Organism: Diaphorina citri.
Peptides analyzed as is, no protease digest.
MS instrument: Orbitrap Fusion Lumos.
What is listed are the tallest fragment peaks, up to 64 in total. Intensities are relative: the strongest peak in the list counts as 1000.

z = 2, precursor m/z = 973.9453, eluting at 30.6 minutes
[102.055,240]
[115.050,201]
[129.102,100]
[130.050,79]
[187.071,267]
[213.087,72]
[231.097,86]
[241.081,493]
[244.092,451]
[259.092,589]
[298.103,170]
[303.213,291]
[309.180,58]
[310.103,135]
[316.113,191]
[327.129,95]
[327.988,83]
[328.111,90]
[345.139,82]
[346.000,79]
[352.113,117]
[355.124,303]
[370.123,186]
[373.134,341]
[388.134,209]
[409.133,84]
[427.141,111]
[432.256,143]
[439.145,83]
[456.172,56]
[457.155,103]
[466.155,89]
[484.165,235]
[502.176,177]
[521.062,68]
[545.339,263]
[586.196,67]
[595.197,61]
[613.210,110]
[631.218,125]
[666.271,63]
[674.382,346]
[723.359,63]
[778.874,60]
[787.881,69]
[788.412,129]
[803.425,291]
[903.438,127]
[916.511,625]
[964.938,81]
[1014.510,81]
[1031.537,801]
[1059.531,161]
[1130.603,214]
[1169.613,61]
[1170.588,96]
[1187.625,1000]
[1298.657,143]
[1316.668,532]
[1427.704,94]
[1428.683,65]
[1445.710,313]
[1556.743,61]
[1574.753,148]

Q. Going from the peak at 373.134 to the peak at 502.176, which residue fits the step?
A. The spacing of 129.042 matches glutamate (E), whose residue mass is 129.043.

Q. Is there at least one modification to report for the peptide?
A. No.

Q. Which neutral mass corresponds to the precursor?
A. 1945.876 Da [(m/z − 1.00728) × 2].

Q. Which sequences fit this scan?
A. {"GGEEEEEGVDLEELERK": "very high, 99%"}

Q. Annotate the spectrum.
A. 102.055 is imm(E), 115.050 is b2, 129.102 is y1-18, 187.071 is int. GE, 231.097 is int. EE-28, 241.081 is int. EE-18, 244.092 is b3, 259.092 is int. EE, 298.103 is int. GEE-18, 303.213 is y2, 316.113 is int. GEE, 345.139 is a4, 355.124 is b4-18, 370.123 is int. EEE-18, 373.134 is b4, 388.134 is int. EEE, 432.256 is y3, 484.165 is b5-18, 502.176 is b5, 545.339 is y4, 613.210 is b6-18, 631.218 is b6, 674.382 is y5, 723.359 is y12(2+), 778.874 is y13-18(2+), 787.881 is y13(2+), 803.425 is y6, 916.511 is y7, 964.938 is parent-18(2+), 1014.510 is y8-17, 1031.537 is y8, 1130.603 is y9, 1169.613 is y10-18, 1170.588 is y10-17, 1187.625 is y10, 1298.657 is y11-18, 1316.668 is y11, 1427.704 is y12-18, 1428.683 is y12-17, 1445.710 is y12, 1556.743 is y13-18, 1574.753 is y13

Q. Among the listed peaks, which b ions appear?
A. b2, b3, b4, b5 and b6.

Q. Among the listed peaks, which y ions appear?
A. y2, y3, y4, y5, y6, y7, y8, y9, y10, y11, y12 and y13.